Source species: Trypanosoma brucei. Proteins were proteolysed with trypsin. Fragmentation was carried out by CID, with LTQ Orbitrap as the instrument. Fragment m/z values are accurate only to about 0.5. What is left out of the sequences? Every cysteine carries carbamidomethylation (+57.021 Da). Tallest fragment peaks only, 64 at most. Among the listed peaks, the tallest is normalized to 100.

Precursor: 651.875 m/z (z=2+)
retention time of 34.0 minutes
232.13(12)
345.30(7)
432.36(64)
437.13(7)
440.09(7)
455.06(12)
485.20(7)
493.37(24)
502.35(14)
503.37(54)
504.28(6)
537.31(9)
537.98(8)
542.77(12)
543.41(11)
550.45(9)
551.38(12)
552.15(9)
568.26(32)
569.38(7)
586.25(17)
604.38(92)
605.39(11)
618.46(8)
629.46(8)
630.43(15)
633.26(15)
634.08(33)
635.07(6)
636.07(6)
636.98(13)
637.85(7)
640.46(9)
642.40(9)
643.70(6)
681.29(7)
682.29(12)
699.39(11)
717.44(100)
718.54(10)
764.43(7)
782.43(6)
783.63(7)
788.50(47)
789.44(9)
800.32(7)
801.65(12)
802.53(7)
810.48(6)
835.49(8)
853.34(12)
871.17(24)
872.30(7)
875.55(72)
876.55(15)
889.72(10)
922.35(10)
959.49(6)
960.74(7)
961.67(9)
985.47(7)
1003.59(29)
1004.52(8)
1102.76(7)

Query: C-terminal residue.
That is arginine (R).

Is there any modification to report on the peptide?
No reportable modification.

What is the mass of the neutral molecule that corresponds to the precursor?
Neutral mass: 1301.735 Da; formula: (m/z − 1.00728) × 2.

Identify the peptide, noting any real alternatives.
LSVQSAITASLGR
How sure: 99%

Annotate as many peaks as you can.
- 232.13: y2
- 345.30: y3
- 432.36: y4
- 502.35: y10++
- 503.37: y5
- 504.28: y5 iso1
- 568.26: b6-H2O
- 604.38: y6
- 605.39: y6 iso1
- 699.39: b7
- 717.44: y7
- 718.54: y7 iso1
- 782.43: b8-H2O
- 788.50: y8
- 789.44: y8 iso1
- 875.55: y9
- 876.55: y9 iso1
- 1003.59: y10
- 1004.52: y10 iso1
- 1102.76: y11

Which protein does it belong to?
Eukaryotic peptide chain release factor subunit 1 (ERF1, Q9NAX8), residues 70 to 82.

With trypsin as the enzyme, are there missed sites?
Zero missed sites.

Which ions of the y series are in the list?
y2, y3, y4, y5, y6, y7, y8, y9, y10 and y11.

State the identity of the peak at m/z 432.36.
The peak at m/z 432.36 is assigned to y4, which represents the last 4 residues (SLGR), charge 1+.